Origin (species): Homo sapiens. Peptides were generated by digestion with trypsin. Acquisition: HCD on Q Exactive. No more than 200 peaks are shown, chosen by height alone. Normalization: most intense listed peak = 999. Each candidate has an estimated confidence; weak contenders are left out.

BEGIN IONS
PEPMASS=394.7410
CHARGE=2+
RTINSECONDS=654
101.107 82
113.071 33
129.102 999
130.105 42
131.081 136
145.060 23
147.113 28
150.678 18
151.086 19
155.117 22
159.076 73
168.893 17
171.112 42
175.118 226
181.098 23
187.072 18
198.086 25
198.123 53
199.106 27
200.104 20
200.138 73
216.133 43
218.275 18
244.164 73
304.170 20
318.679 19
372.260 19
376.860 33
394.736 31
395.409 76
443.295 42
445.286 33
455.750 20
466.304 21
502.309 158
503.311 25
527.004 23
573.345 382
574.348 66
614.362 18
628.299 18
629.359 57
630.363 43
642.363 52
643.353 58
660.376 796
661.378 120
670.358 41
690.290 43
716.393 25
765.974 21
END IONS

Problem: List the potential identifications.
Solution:
  KSAGAAKR 99%

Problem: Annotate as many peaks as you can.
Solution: y1 = 175.118 | y4 = 445.286 | y5 = 502.309 | y6 = 573.345 | y7 = 660.376 | b2 = 216.133 | b7 = 614.362 | y7-H2O = 642.363 | y7-NH3 = 643.353 | b2-H2O = 198.123 | b2-NH3 = 199.106 | a1 = 101.107 | parent 2+ = 394.736 | int. SA-CO = 131.081 | int. SA = 159.076 | int. AGA = 200.104 | int. AK = 200.138 | y5 iso1 = 503.311 | y6 iso1 = 574.348 | y7 iso1 = 661.378

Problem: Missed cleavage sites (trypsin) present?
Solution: missed=2; after K1 and K7.

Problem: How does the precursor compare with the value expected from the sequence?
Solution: The computed m/z is 394.7405; the error is therefore +1.3 ppm.

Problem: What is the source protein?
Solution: Histone H1.4 (H1-4, P10412), residues 26 to 33.

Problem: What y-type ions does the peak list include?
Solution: y1, y4, y5, y6 and y7.